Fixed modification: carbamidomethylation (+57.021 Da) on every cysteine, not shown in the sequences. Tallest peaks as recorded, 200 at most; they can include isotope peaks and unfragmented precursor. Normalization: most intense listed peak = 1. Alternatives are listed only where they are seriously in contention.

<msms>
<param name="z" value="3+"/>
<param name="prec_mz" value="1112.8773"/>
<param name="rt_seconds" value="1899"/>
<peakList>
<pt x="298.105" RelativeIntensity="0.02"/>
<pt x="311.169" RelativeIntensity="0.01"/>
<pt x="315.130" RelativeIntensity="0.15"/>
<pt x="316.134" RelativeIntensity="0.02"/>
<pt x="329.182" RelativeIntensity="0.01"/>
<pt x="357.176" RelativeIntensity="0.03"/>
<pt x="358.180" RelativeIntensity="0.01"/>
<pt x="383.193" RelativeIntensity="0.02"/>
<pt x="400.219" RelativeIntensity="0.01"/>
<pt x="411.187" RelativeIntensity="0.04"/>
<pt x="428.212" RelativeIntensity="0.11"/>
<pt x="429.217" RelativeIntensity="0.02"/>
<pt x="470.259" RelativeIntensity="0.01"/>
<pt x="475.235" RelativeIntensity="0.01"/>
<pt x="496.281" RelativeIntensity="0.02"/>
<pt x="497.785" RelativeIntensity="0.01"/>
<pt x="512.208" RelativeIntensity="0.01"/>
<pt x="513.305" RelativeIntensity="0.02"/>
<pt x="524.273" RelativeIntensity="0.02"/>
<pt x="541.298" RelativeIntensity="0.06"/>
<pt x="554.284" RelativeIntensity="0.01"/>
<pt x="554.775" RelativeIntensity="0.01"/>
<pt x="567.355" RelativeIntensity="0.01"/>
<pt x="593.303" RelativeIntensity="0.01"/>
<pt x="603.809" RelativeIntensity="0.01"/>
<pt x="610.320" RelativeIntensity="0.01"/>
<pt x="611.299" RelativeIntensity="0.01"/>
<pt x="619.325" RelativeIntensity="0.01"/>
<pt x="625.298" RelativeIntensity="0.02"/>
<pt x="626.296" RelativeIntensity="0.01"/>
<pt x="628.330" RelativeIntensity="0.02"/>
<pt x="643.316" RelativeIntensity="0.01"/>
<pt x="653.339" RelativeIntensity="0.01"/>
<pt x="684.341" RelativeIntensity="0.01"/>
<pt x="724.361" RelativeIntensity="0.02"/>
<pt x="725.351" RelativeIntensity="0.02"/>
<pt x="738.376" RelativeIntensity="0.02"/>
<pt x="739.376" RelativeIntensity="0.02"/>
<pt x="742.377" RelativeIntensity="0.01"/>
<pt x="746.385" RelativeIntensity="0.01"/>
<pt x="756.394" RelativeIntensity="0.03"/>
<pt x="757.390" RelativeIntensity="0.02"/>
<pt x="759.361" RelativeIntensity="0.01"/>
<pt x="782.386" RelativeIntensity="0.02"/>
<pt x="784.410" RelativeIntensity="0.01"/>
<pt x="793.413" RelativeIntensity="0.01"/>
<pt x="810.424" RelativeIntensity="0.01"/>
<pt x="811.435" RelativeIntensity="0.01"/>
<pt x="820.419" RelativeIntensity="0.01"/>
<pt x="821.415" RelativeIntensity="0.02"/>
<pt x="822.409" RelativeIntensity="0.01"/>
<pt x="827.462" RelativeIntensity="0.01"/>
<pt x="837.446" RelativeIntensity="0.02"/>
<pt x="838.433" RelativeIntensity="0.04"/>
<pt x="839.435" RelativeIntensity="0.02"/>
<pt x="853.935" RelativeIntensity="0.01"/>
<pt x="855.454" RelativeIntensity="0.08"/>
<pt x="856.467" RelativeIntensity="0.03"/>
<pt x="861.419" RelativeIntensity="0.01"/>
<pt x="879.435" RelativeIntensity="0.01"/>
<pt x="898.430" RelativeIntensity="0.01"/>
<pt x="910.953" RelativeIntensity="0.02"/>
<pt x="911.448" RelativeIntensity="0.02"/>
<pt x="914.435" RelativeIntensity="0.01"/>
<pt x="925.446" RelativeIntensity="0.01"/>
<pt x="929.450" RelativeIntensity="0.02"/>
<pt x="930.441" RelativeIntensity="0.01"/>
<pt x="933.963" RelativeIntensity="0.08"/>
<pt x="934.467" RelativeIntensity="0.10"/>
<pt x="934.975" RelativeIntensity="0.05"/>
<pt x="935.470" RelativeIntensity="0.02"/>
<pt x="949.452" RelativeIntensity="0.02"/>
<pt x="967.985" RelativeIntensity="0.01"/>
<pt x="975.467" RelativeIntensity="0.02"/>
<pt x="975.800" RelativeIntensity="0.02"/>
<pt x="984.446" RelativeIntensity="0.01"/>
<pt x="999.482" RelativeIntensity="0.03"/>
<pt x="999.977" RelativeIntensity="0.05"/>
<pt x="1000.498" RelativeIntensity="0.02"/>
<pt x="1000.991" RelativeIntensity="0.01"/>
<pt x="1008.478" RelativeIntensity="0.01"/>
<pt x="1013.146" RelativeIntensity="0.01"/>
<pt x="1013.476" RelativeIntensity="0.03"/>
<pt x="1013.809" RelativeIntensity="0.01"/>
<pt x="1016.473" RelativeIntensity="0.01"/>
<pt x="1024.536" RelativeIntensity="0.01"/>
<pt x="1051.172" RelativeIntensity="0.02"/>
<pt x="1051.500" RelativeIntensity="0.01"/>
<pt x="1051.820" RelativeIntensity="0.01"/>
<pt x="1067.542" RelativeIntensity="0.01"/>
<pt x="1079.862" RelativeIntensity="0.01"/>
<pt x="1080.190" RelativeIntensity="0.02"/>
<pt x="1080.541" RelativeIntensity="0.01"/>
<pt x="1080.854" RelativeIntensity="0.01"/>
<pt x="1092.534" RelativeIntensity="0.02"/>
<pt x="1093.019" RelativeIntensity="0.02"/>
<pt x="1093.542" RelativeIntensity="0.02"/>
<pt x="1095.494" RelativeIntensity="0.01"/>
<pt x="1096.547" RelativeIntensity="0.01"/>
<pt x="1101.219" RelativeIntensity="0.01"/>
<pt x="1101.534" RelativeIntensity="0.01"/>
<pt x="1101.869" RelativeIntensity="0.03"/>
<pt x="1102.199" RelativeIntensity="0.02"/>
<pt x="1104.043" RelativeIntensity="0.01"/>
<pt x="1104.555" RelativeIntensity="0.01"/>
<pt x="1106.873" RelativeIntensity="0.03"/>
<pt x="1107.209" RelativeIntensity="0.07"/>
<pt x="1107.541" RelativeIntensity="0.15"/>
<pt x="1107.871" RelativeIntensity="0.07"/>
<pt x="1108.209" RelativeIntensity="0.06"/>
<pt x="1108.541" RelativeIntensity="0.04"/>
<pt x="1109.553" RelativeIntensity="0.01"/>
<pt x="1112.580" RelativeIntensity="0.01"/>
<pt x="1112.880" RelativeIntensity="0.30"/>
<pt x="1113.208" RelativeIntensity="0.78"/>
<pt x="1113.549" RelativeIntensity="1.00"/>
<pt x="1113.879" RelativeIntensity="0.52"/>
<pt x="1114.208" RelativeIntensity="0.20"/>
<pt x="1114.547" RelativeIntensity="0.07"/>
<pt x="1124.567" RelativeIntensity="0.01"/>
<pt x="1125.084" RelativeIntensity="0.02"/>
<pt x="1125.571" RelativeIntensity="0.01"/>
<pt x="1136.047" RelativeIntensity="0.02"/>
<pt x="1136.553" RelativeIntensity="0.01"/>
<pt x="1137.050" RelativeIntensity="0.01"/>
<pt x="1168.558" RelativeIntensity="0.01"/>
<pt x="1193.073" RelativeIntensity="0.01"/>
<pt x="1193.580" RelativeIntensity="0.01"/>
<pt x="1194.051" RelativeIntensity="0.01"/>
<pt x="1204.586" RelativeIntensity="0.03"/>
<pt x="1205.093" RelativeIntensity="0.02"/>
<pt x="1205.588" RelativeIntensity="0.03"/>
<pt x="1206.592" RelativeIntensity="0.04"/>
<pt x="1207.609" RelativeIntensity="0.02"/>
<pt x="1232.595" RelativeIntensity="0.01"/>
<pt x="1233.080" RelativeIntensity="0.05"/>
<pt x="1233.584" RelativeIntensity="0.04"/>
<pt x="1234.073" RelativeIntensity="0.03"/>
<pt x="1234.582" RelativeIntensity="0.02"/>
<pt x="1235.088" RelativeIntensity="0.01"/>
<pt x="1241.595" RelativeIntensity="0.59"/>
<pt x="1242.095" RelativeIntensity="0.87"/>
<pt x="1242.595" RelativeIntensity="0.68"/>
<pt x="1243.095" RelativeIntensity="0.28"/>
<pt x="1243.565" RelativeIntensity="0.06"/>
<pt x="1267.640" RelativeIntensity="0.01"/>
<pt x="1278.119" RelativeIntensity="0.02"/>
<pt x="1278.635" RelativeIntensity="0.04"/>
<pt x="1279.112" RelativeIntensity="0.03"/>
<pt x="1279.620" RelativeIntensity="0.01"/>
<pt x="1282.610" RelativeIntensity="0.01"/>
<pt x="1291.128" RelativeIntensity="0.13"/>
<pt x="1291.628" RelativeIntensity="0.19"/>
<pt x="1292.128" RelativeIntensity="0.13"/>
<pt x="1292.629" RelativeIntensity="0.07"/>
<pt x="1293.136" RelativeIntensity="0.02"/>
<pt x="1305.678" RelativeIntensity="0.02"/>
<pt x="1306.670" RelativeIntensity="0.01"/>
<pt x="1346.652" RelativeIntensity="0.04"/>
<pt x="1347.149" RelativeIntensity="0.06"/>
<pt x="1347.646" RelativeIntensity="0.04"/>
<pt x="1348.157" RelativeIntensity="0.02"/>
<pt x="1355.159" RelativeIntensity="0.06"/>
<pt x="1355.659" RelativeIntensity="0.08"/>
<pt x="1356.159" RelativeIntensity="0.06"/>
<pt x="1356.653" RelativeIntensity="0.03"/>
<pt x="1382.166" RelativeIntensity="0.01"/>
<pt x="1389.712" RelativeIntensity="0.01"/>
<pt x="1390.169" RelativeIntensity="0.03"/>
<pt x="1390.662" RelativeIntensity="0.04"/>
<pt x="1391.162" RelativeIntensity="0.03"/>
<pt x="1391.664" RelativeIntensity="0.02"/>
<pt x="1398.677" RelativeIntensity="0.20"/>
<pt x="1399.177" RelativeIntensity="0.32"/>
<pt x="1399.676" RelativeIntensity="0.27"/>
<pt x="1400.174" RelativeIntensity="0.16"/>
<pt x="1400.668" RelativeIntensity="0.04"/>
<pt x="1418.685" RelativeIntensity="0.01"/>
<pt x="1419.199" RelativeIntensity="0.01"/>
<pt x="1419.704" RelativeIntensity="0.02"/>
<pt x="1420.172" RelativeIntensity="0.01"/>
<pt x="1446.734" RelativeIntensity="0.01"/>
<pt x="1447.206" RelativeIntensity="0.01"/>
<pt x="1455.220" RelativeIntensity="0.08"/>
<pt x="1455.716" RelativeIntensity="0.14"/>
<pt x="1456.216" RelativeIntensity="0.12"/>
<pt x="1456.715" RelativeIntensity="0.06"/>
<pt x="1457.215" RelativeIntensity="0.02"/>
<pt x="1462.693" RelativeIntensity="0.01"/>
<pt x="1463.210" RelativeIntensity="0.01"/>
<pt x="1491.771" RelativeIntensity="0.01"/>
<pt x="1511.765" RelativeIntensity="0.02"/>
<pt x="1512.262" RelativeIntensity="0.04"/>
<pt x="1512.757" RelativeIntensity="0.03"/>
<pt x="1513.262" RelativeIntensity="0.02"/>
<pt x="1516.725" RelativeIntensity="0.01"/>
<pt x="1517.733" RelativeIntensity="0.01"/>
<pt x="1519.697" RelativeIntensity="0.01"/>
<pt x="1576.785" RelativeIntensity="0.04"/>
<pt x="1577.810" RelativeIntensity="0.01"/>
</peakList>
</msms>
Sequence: ANELLSQVPNSWMPQQFENEANIEVHRR (prob. 99%)
Monoisotopic mass: 3335.6106 Da; Error: -0.1 ppm; Share of listed intensity explained: 82%; Backbone bonds with an ion: 15 of 27
What each peak is: 298.105 is b3-NH3, 315.130 is b3, 316.134 is b3 isotope, 329.182 is internal LSQ, 357.176 is internal NEL, 358.180 is internal NEL isotope, 400.219 is a4, 411.187 is b4-NH3, 428.212 is b4, 429.217 is b4 isotope, 497.785 is y8 2+, 513.305 is a5, 524.273 is b5-NH3, 541.298 is b5, 567.355 is y4, 610.320 is b6-H2O, 611.299 is b6-NH3, 619.325 is y10 2+, 628.330 is b6, 738.376 is b7-H2O, 739.376 is b7-H2O isotope, 756.394 is b7, 821.415 is y13 2+, 827.462 is a8, 837.446 is b8-H2O, 838.433 is b8-NH3, 839.435 is b8-NH3 isotope, 855.454 is b8, 925.446 is y15-NH3 2+, 933.963 is y15 2+, 934.467 is y15 2+ isotope, 934.975 is y15 2+ 2nd isotope, 935.470 is y15 2+ 3rd isotope, 999.482 is y16 2+, 999.977 is y16 2+ isotope, 1092.534 is y17 2+, 1106.873 is p-H2O 3+, 1107.209 is p-NH3 3+, 1107.541 is p-NH3 3+ isotope, 1107.871 is p-NH3 3+ 2nd isotope, 1108.209 is p-NH3 3+ 3rd isotope, 1112.880 is p 3+, 1113.208 is p 3+ isotope, 1113.549 is p 3+ 2nd isotope, 1113.879 is p 3+ 3rd isotope, 1136.047 is y18 2+, 1136.553 is y18 2+ isotope, 1137.050 is y18 2+ 2nd isotope, 1193.073 is y19 2+, 1193.580 is y19 2+ isotope, 1232.595 is y20-H2O 2+, 1233.080 is y20-NH3 2+, 1233.584 is y20-NH3 2+ isotope, 1241.595 is y20 2+, 1242.095 is y20 2+ isotope, 1242.595 is y20 2+ 2nd isotope, 1243.095 is y20 2+ 3rd isotope, 1282.610 is y21-NH3 2+, 1291.128 is y21 2+, 1291.628 is y21 2+ isotope, 1292.128 is y21 2+ 2nd isotope, 1292.629 is y21 2+ 3rd isotope, 1346.652 is y22-NH3 2+, 1347.149 is y22-NH3 2+ isotope, 1347.646 is y22-NH3 2+ 2nd isotope, 1348.157 is y22-NH3 2+ 3rd isotope, 1355.159 is y22 2+, 1355.659 is y22 2+ isotope, 1356.159 is y22 2+ 2nd isotope, 1356.653 is y22 2+ 3rd isotope, 1390.169 is y23-NH3 2+, 1390.662 is y23-NH3 2+ isotope, 1391.162 is y23-NH3 2+ 2nd isotope, 1391.664 is y23-NH3 2+ 3rd isotope, 1398.677 is y23 2+, 1399.177 is y23 2+ isotope, 1399.676 is y23 2+ 2nd isotope, 1400.174 is y23 2+ 3rd isotope, 1455.220 is y24 2+, 1455.716 is y24 2+ isotope, 1456.216 is y24 2+ 2nd isotope, 1456.715 is y24 2+ 3rd isotope, 1511.765 is y25 2+, 1512.262 is y25 2+ isotope, 1512.757 is y25 2+ 2nd isotope, 1513.262 is y25 2+ 3rd isotope

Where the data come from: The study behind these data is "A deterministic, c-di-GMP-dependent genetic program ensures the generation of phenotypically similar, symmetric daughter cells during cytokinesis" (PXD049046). Biological source: Myxococcus xanthus. Cells with biotin 100 µM and cephalexin 35 µg/ml for 4 h; RIPA lysis, streptavidin bead enrichment, on-bead trypsin digest, C18 desalting; nanoLC C18 40 min gradient, Orbitrap Exploris 480, data-dependent acquisition. Experimental condition: material: cells; treatment: biotin 100 µM and cephalexin 35 µg/ml; time: 4 h; medium: 1% CTT liquid medium; extract: streptavidin enrichment of biotinylated proteins, on-bead tryptic digest. Proteolytic enzyme: trypsin. MS/MS on Orbitrap Exploris 480, fragmentation by HCD.